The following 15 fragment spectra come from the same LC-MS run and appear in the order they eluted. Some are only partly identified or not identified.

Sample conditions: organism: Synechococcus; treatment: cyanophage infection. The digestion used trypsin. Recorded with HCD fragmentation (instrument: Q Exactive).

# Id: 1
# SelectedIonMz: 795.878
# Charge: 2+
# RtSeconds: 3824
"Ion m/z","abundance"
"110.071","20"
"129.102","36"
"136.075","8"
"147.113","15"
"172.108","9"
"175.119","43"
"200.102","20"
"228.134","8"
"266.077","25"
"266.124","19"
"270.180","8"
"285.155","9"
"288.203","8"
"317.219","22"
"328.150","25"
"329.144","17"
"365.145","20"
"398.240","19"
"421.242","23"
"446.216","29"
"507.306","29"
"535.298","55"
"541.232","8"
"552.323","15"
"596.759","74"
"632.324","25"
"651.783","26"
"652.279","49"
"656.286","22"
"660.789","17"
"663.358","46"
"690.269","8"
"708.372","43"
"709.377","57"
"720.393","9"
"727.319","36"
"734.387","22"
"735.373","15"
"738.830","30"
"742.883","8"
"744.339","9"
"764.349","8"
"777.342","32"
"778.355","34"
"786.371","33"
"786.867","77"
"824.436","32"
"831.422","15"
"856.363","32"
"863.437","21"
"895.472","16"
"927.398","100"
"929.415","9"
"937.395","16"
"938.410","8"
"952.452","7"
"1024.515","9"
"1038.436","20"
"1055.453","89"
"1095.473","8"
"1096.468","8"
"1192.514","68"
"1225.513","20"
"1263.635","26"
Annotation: 175.12 (y1), 656.29 (y5), 727.32 (y6), 856.36 (y7), 927.40 (y8), 1055.45 (y9), 1192.51 (y10), 596.76 (y10^2), 660.79 (y11^2), 738.83 (y13^2), 270.18 (b3), 398.24 (b4), 535.30 (b5), 663.36 (b6), 734.39 (b7), 863.44 (b8), 1038.44 (y9-NH3), 651.78 (y11-H2O^2), 652.28 (y11-NH3^2), 507.31 (a5), 786.37 (p-H2O^2), 786.87 (p-NH3^2), 172.11 (int(QA-CO)), 200.10 (int(QA)), 228.13 (int(VQ)), 266.12 (int(QH)), 285.16 (int(GVQ)), 329.14 (int(QAE)), 110.07 (Imm-H), 136.08 (Imm-Y)
Sequence: LGVQHQAEASC[Carbamidomethyl]YAR picked at isotope +1 (confident)
Calculated monoisotopic mass: 1588.7416 Da | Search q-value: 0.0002 | Neutral mass: 1589.741 Da (M+1 peak) | Stretches of unproven order: G2-V3, S10-A13

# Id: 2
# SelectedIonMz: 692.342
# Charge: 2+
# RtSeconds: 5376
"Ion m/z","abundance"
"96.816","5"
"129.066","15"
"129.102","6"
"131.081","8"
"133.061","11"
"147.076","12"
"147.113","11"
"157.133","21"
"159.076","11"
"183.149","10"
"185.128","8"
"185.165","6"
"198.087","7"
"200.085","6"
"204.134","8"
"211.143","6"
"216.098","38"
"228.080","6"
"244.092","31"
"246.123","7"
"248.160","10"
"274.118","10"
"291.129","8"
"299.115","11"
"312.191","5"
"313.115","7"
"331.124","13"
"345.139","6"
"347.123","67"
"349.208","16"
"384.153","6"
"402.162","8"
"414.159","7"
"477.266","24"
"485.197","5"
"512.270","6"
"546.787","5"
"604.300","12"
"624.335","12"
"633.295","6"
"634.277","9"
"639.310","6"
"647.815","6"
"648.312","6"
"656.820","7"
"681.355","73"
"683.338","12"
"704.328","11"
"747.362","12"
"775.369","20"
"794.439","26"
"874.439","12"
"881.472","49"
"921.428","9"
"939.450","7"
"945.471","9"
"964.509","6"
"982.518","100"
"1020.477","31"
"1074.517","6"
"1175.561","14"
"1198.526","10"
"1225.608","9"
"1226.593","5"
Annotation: 147.11 (y1), 248.16 (y2), 349.21 (y3), 477.27 (y5), 624.34 (y6), 681.36 (y7), 794.44 (y8), 881.47 (y9), 982.52 (y10), 1225.61 (y12), 656.82 (y13^2), 159.08 (b2), 402.16 (b4), 129.10 (y1-H2O), 964.51 (y10-H2O), 546.79 (y11-H2O^2), 604.30 (y12-H2O^2), 647.82 (y13-H2O^2), 648.31 (y13-NH3^2), 384.15 (b4-H2O), 485.20 (b5-H2O), 131.08 (a2), 683.34 (p-H2O^2), 129.07 (int(GA)), 216.10 (int(N[Deamidated]Q-CO)), 244.09 (int(N[Deamidated]Q)), 313.12 (int(SN[Deamidated]Q-H2O)), 331.12 (int(SN[Deamidated]Q)), 345.14 (int(N[Deamidated]QT))
Sequence: ASN[Deamidated]QTSLGFGATTK (fairly confident) / ASNQ[Deamidated]TSLGFGATTK (doubtful)
Calculated monoisotopic mass: 1382.6678 Da | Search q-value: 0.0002 | Neutral mass: 1382.669 Da | Stretches of unproven order: N3-Q4, G10-A11

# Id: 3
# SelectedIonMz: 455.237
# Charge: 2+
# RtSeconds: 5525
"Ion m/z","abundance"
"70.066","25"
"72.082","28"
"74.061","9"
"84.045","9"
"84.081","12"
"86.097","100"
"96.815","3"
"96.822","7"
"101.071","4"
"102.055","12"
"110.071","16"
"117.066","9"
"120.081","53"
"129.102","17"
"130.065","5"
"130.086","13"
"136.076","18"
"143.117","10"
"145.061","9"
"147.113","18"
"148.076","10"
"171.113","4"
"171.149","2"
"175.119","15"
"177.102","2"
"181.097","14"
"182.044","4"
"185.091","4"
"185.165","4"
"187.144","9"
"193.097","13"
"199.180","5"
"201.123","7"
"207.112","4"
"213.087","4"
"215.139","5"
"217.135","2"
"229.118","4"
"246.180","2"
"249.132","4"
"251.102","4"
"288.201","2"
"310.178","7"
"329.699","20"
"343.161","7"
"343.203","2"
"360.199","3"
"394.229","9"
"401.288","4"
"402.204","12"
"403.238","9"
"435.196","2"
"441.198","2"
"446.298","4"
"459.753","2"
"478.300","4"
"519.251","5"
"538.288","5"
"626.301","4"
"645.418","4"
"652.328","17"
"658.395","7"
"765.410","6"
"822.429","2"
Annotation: 147.11 (y1), 310.18 (y2), 538.29 (y4), 652.33 (y5), 765.41 (y6), 822.43 (y7), 145.06 (b2), 129.10 (y1-H2O), 130.09 (y1-NH3), 117.07 (a2), 343.16 (int(LND)), 84.08 (Imm-K-NH3), 86.10 (Imm-L/I), 136.08 (Imm-Y)
Sequence: SGLNDLYK (fairly confident)
Calculated monoisotopic mass: 908.4603 Da | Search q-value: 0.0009 | Neutral mass: 908.459 Da | Specificity: one end was not made by the enzyme | Stretches of unproven order: D5-L6

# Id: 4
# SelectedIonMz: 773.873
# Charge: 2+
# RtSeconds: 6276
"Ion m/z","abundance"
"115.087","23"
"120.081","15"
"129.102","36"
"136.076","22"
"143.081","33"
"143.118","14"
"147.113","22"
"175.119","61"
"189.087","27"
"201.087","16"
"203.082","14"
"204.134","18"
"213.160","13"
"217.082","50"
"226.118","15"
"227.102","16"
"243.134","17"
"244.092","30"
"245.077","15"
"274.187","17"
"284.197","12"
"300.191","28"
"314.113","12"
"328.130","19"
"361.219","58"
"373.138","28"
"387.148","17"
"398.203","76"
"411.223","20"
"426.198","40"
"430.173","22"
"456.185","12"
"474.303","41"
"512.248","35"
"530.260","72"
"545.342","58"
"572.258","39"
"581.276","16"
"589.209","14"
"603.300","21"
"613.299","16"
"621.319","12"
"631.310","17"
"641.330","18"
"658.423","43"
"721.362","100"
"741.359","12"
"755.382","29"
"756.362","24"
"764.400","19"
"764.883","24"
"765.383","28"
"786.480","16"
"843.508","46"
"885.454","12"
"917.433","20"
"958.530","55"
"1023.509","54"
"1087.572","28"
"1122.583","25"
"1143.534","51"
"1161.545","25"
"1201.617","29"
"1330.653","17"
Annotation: 175.12 (y1), 274.19 (y2), 361.22 (y3), 474.30 (y4), 545.34 (y5), 658.42 (y6), 786.48 (y7), 843.51 (y8), 958.53 (y9), 1087.57 (y10), 1201.62 (y11), 1330.65 (y12), 217.08 (b2), 589.21 (b5), 189.09 (a2), 300.19 (int(LSV))
Sequence: SEENEDGQLALSVR (confident)
Calculated monoisotopic mass: 1545.7271 Da | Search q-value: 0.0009 | Neutral mass: 1545.731 Da | Specificity: one end was not made by the enzyme | Stretches of unproven order: S1-E2

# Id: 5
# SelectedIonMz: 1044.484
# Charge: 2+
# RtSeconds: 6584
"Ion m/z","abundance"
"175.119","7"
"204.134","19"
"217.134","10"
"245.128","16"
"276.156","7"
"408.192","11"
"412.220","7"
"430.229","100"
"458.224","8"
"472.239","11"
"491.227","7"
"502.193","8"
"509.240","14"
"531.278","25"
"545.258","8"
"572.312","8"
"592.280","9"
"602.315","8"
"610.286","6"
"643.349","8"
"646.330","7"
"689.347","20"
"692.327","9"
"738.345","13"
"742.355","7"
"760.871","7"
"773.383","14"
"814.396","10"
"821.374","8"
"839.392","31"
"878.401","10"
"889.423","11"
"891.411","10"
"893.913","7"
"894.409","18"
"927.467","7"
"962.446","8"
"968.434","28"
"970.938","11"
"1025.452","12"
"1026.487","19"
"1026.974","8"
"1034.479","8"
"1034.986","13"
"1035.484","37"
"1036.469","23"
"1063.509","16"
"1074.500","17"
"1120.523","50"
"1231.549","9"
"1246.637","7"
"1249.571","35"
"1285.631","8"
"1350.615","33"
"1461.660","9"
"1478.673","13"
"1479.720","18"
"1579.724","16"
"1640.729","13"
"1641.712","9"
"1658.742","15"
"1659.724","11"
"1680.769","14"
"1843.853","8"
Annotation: no ion series assigned
Sequence: no reliable match
Neutral mass: 2086.953 Da

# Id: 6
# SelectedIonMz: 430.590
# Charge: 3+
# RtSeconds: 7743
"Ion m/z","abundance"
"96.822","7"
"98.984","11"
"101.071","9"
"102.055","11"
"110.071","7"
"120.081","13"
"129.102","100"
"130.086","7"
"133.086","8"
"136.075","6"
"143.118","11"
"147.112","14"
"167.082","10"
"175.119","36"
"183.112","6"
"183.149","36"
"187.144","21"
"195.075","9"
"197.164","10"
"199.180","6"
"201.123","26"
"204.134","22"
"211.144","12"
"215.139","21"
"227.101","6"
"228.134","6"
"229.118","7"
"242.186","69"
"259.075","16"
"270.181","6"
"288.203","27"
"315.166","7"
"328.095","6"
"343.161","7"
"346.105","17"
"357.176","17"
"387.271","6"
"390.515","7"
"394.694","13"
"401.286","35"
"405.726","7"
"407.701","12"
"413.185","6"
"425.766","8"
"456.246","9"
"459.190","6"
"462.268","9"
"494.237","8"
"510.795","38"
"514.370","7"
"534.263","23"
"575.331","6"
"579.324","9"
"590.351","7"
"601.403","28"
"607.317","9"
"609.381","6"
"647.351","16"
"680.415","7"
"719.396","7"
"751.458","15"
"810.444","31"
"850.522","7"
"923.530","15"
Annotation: 147.11 (y1), 204.13 (y2), 810.44 (y8), 405.73 (y8^2), 923.53 (y9), 462.27 (y9^2), 510.80 (y10^2), 270.18 (b2), 130.09 (y1-NH3), 129.10 (a1), 242.19 (a2), 228.13 (int(LGG)), 575.33 (int(PLGGLH)), 102.06 (Imm-E), 110.07 (Imm-H)
Sequence: [Carbamidomethyl]-VIPLGGLHEIGK (doubtful)
Neutral mass: 1288.748 Da

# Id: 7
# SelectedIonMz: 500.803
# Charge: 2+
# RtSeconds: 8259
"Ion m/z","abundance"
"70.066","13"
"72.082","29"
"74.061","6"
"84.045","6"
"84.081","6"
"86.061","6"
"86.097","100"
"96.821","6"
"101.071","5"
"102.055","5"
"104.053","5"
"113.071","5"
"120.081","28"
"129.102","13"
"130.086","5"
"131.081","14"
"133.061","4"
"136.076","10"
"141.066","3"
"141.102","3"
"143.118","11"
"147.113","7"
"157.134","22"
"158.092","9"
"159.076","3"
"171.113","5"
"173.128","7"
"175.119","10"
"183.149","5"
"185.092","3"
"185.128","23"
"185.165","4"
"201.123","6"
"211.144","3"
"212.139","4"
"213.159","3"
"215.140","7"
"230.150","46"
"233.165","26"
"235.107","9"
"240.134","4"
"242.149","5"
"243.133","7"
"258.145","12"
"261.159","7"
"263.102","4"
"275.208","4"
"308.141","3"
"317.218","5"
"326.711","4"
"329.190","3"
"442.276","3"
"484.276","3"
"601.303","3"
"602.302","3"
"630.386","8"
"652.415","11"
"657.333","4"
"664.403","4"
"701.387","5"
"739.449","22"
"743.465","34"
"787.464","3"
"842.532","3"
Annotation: 147.11 (y1), 317.22 (y3), 630.39 (y6), 743.47 (y7), 842.53 (y8), 159.08 (b1), 258.15 (b2), 129.10 (y1-H2O), 130.09 (y1-NH3), 240.13 (b2-H2O), 131.08 (a1), 230.15 (a2), 143.12 (int(GI-CO)), 157.13 (int(LA-CO)), 171.11 (int(GI)), 185.13 (int(LA)), 185.17 (int(VL-CO)), 213.16 (int(VL)), 215.14 (int(LE-CO)), 242.15 (int(LAG)), 243.13 (int(LE)), 72.08 (Imm-V), 74.06 (Imm-T), 84.05 (Imm-E-H2O), 84.08 (Imm-K-NH3), 86.10 (Imm-L/I), 102.06 (Imm-E)
Sequence: [Carbamidomethyl]-TVLELAGIK (fairly confident)
Calculated monoisotopic mass: 999.5964 Da | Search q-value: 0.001 | Neutral mass: 999.591 Da | Stretches of unproven order: E4-A6, G7-I8

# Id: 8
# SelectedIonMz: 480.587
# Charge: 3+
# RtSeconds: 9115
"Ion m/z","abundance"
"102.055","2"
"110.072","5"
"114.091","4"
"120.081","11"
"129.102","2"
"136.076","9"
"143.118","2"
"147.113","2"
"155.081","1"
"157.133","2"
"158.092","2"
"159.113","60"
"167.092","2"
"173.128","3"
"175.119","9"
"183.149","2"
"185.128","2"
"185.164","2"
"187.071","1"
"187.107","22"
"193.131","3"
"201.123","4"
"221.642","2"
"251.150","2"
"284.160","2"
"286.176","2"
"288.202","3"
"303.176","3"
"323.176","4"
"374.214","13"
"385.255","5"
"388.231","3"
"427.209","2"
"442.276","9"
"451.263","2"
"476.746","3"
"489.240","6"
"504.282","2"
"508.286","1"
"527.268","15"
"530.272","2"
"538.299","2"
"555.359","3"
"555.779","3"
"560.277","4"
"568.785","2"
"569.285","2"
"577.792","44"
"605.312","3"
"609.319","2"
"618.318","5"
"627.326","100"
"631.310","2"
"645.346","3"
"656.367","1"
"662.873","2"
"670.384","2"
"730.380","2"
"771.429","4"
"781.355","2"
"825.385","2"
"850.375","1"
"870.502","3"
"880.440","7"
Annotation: no ion series assigned
Sequence: unknown
Neutral mass: 1438.739 Da

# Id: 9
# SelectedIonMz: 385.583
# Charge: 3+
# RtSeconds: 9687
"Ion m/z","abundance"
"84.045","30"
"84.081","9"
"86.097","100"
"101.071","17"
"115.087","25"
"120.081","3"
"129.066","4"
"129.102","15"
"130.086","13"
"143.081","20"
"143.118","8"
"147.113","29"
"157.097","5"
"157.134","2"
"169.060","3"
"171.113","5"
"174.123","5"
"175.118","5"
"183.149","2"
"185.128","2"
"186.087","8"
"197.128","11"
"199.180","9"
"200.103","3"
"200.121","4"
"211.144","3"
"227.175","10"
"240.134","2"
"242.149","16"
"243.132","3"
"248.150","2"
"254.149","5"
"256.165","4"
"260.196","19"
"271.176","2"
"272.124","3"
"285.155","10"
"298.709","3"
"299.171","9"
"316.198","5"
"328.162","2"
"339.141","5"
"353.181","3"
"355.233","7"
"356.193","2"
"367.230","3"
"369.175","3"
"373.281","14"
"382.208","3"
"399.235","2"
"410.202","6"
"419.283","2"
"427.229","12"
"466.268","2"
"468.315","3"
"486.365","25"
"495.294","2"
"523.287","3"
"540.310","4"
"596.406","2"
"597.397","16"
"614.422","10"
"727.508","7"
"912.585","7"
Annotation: 147.11 (y1), 260.20 (y2), 373.28 (y3), 486.37 (y4), 614.42 (y5), 727.51 (y6), 912.59 (y8), 143.08 (b2), 242.15 (b3), 299.17 (b4), 427.23 (b5), 540.31 (b6), 129.10 (y1-H2O), 130.09 (y1-NH3), 597.40 (y5-NH3), 410.20 (b5-NH3), 523.29 (b6-NH3), 115.09 (a2), 271.18 (a4), 399.24 (a5), 143.12 (int(AV-CO)), 157.10 (int(VG)), 171.11 (int(AV)), 186.09 (int(GQ)), 199.18 (int(LL-CO)), 227.18 (int(LL)), 285.16 (int(VGQ)), 355.23 (int(LQL)), 356.19 (int(AVGQ)), 468.32 (int(LQLL)), 84.05 (Imm-Q-NH3), 84.08 (Imm-K-NH3), 86.10 (Imm-L/I), 101.07 (Imm-Q)
Sequence: AAVGQLQLLIK picked at isotope +1 (confident)
Calculated monoisotopic mass: 1152.7230 Da | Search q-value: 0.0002 | Neutral mass: 1153.727 Da (M+1 peak) | Stretches of unproven order: none

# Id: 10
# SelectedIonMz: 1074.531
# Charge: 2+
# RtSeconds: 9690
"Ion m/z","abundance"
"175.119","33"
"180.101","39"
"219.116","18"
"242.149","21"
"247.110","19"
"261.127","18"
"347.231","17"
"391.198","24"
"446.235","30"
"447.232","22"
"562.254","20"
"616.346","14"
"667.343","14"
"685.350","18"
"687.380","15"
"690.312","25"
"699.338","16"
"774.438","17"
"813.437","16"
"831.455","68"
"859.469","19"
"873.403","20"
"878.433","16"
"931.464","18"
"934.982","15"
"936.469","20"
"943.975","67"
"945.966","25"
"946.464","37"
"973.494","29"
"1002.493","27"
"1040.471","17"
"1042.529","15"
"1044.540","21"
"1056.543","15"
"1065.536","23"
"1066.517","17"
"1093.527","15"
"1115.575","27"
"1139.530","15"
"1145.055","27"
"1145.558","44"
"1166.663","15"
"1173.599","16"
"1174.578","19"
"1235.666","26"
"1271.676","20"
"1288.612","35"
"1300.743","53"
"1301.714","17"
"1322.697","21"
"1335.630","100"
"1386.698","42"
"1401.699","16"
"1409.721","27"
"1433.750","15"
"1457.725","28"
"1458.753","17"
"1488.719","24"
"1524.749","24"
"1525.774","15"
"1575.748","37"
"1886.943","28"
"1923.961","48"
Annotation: 175.12 (y1), 446.24 (y4), 616.35 (y6), 687.38 (y7), 973.49 (y10), 1044.54 (y11), 1173.60 (y12), 1401.70 (y14), 1488.72 (y15), 1575.75 (y16), 1886.94 (y19), 943.98 (y19^2), 261.13 (b2), 859.47 (b8), 1174.58 (b11), 1288.61 (b12), 934.98 (y19-H2O^2), 1065.54 (p-NH3^2), 242.15 (int(AAV))
Sequence: LM[Oxidation]PTLSSLDEANTAAAVAAER picked at isotope +1 (confident)
Calculated monoisotopic mass: 2146.0576 Da | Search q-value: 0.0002 | Neutral mass: 2147.047 Da (M+1 peak) | Stretches of unproven order: L1-M2, P3-L5, T13-A14, A16-V17, A18-E20

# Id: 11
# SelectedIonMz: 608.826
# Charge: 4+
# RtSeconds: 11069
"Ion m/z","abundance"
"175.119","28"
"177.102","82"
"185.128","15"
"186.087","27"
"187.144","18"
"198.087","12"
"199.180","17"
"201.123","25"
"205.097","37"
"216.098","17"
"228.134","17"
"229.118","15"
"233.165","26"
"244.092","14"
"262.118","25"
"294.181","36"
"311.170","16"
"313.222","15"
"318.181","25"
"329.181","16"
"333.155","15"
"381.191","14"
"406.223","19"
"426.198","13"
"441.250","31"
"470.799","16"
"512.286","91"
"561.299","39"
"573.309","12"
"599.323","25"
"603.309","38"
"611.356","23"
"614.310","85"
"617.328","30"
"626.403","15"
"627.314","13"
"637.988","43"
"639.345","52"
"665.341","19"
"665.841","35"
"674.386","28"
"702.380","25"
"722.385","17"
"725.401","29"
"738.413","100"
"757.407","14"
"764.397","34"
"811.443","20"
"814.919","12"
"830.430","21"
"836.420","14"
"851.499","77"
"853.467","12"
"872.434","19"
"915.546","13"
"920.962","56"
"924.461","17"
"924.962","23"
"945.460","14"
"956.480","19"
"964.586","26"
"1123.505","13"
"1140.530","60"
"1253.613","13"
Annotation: 294.18 (y2), 441.25 (y3), 512.29 (y4), 611.36 (y5), 725.40 (y6), 853.47 (y7), 1140.53 (y10), 1253.61 (y11), 627.31 (y11^2), 313.22 (b3), 639.35 (b7), 738.41 (b8), 851.50 (b9), 964.59 (b10), 836.42 (y7-NH3), 1123.51 (y10-NH3), 311.17 (b7-H2O^2), 318.18 (int(VAF)), 329.18 (int(INT)), 426.20 (int(PDGGV))
Sequence: KALPDGGVIINTLN[Deamidated]GDQNVAFFK (fairly confident)
Calculated monoisotopic mass: 2431.2747 Da | Neutral mass: 2431.275 Da | Stretches of unproven order: K1-L3, P4-G7, N11-T12, N14-D16, F22-K23

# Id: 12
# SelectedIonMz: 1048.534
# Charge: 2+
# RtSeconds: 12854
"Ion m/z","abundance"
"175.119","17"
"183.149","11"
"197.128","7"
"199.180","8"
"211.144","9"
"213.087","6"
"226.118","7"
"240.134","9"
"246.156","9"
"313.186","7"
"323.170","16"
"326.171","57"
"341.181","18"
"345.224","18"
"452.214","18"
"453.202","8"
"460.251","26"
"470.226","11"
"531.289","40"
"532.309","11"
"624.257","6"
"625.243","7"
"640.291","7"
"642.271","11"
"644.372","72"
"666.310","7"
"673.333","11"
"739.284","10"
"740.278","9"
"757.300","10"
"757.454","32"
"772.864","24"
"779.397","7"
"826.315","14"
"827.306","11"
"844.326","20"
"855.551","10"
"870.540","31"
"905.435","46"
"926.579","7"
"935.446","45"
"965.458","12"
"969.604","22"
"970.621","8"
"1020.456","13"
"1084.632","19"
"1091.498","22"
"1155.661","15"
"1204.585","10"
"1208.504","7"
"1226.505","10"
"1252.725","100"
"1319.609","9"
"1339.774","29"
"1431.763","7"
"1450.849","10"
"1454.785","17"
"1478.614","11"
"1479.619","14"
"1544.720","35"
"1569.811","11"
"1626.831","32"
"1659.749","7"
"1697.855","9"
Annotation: 175.12 (y1), 905.44 (y7), 1020.46 (y8), 1091.50 (y9), 1204.59 (y10), 1319.61 (y11), 1544.72 (y13), 772.86 (y13^2), 1659.75 (y14), 935.45 (y16^2), 199.18 (a2), 326.17 (int(PLD)), 640.29 (int(PQDIAD)), 666.31 (int(PLDPQD))
Sequence: LLPLDPQDIADPEDEIFR (confident)
Calculated monoisotopic mass: 2095.0474 Da | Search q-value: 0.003 | Neutral mass: 2095.053 Da | Specificity: one end was not made by the enzyme | Stretches of unproven order: P3-L4, P6-Q7, P12-F17

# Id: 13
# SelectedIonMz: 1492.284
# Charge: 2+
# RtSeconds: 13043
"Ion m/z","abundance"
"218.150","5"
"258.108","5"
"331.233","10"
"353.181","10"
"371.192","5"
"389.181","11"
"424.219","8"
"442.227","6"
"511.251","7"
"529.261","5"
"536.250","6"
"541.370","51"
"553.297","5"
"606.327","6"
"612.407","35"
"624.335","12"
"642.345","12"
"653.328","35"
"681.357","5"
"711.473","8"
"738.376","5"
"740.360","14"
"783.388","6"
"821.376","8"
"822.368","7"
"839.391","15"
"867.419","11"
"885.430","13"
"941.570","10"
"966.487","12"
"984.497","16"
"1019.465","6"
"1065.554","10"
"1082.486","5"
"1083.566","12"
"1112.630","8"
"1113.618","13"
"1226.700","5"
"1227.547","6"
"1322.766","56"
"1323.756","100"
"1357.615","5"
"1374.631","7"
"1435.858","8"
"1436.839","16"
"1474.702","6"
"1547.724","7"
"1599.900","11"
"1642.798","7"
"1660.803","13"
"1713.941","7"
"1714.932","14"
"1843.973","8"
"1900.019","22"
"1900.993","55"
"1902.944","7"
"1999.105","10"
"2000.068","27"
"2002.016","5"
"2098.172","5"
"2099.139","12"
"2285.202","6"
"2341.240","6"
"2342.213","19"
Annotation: 218.15 (y2), 331.23 (y3), 541.37 (y5), 612.41 (y6), 711.47 (y7), 941.57 (y9), 1113.62 (y11), 1226.70 (y12), 1323.76 (y13), 1436.84 (y14), 1599.90 (y15), 1714.93 (y16), 1843.97 (y17), 1900.99 (y18), 2000.07 (y19), 2099.14 (y20), 2285.20 (y22), 2342.21 (y23), 258.11 (b2), 371.19 (b3), 442.23 (b4), 529.26 (b5), 642.35 (b6), 885.43 (b9), 984.50 (b10), 1083.57 (b11), 1547.72 (b15), 1660.80 (b16), 353.18 (b3-H2O), 424.22 (b4-H2O), 511.25 (b5-H2O), 624.34 (b6-H2O), 681.36 (b7-H2O), 738.38 (b8-H2O), 867.42 (b9-H2O), 966.49 (b10-H2O), 1065.55 (b11-H2O), 1642.80 (b16-H2O)
Sequence: EQLASLGGEVVGEDYLPLGN[Deamidated]TEVAPIIAK (fairly confident)
Calculated monoisotopic mass: 2982.5437 Da | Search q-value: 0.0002 | Neutral mass: 2982.553 Da | Stretches of unproven order: E1-Q2, G8-E9, G19-N20, T21-E22, P25-I26, A28-K29

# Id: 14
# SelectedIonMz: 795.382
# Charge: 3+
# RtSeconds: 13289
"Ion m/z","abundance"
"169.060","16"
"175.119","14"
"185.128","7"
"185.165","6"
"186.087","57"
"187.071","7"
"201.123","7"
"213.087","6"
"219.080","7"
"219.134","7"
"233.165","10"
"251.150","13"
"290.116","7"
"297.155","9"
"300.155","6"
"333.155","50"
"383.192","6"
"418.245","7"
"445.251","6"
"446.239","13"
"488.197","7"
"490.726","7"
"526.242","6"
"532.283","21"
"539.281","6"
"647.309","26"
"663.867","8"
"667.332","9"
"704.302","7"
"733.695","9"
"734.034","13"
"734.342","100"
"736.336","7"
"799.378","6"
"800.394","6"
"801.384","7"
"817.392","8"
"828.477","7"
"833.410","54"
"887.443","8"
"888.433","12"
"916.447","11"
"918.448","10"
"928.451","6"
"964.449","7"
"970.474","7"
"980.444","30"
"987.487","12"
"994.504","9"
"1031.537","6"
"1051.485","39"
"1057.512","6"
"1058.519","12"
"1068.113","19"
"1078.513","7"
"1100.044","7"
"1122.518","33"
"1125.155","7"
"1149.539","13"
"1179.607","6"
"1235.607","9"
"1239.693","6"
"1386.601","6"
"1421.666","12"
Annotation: 175.12 (y1), 445.25 (y3), 532.28 (y4), 647.31 (y5), 734.34 (y6), 833.41 (y7), 980.44 (y8), 490.73 (y8^2), 1051.49 (y9), 526.24 (y9^2), 1122.52 (y10), 1235.61 (y11), 1421.67 (y13), 733.70 (y20^3), 186.09 (b2), 333.16 (b3), 446.24 (b4), 1078.51 (b10), 1149.54 (b11), 916.45 (y8-CH4SO), 987.49 (y9-CH4SO), 1058.52 (y10-CH4SO), 169.06 (b2-NH3), 418.25 (a4), 185.13 (int(AL)), 187.07 (int(DA)), 201.12 (int(IS)), 219.08 (int(AM[Oxidation])), 290.12 (int(AAM[Oxidation])), 300.16 (int(IDA)), 734.03 (y20^3+i)
Sequence: GQFISTSEIDALAAM[Oxidation]VSDSNK[Formyl]R (fairly confident)
Calculated monoisotopic mass: 2383.1326 Da | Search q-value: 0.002 | Neutral mass: 2383.124 Da | Stretches of unproven order: G1-Q2, S5-I9, N20-K21

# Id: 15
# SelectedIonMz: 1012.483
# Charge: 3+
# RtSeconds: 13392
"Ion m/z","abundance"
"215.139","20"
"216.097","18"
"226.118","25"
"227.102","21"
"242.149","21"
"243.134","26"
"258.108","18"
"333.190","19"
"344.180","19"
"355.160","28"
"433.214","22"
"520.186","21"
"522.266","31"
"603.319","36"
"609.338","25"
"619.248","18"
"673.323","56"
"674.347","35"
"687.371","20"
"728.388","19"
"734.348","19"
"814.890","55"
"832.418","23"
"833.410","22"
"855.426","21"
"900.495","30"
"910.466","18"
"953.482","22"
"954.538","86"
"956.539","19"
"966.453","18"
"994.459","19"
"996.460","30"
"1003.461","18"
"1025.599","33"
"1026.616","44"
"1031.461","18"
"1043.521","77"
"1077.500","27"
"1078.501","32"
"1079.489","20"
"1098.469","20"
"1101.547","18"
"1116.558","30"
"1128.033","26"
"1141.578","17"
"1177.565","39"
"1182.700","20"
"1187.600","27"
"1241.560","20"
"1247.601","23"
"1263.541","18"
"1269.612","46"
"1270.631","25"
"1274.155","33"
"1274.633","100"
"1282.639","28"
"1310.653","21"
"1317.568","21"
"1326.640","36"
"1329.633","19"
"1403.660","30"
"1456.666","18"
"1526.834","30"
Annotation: 433.21 (y4), 603.32 (y6), 674.35 (y7), 832.42 (y9), 1043.52 (y11), 522.27 (y11^2), 1269.61 (y13), 1326.64 (y14), 900.50 (b9)
Sequence: YGILGDPALFQ[Deamidated]C[Carbamidomethyl]LEEGPEPNSAAGLGNSR picked at isotope +2 (tentative) / YGILGDPALFQC[Carbamidomethyl]LEEGPEPNSAAGLGNSR picked at isotope +3 (doubtful)
Neutral mass: 3034.427 Da (M+2 peak)